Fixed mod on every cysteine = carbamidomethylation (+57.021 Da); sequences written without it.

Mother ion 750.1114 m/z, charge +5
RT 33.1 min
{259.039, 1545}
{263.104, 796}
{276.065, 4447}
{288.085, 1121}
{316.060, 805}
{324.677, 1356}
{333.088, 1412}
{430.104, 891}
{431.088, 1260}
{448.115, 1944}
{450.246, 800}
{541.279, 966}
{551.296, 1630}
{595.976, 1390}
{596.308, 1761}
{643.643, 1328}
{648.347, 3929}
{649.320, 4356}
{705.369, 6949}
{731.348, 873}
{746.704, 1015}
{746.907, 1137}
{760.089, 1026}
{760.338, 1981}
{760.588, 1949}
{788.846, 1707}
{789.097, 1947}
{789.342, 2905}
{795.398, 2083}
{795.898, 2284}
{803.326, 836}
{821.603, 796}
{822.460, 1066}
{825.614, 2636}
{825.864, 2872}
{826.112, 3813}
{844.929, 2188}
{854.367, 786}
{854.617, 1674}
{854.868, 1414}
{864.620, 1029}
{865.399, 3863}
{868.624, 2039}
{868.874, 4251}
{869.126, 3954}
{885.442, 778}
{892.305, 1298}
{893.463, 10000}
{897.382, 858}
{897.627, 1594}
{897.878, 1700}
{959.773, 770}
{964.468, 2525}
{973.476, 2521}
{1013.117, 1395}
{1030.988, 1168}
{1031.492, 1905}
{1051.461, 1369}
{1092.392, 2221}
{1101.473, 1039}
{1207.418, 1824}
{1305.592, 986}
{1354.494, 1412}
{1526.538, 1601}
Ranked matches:
1. CDGDFDCEDRTDEADCPVKRPEDVCGPTQFR (prob. 0.99)
Modified residues: only the fixed ones | Calculated monoisotopic mass: 3745.5138 Da | Precursor mass error: +1.8 ppm | Backbone bonds with an ion: 19 of 30 | Measured neutral mass: 3745.521 Da
Assigned peaks:
y3: 450.246
y4: 551.296
y5: 648.347
y5(2+): 324.677
y6: 705.369
y7: 865.399
y8: 964.468
y11: 1305.592
y12(2+): 731.348
y13(2+): 795.398
y14(2+): 844.929
y15(2+): 893.463
y15(3+): 595.976
y16(2+): 973.476
y16(3+): 649.320
y17(2+): 1030.988
y24(3+): 959.773
y25(3+): 1013.117
y26(3+): 1051.461
b2: 276.065
b3: 333.088
b4: 448.115
b4-H2O: 430.104
b15-H2O(2+): 892.305
p-NH3(5+): 746.704
int. DF: 263.104
int. DGD: 288.085
y15(3+) iso1: 596.308
p-NH3(5+) iso1: 746.907
y13(2+) iso1: 795.898
y17(2+) iso1: 1031.492

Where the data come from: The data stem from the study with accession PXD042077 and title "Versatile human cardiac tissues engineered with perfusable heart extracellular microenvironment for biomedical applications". Sample organism: Sus scrofa domesticus. Conditions of this sample: material: decellularized heart extracellular matrix hydrogel. Peptides were produced with trypsin as the protease. Instrument used: Q Exactive HF. Fragmentation used: HCD.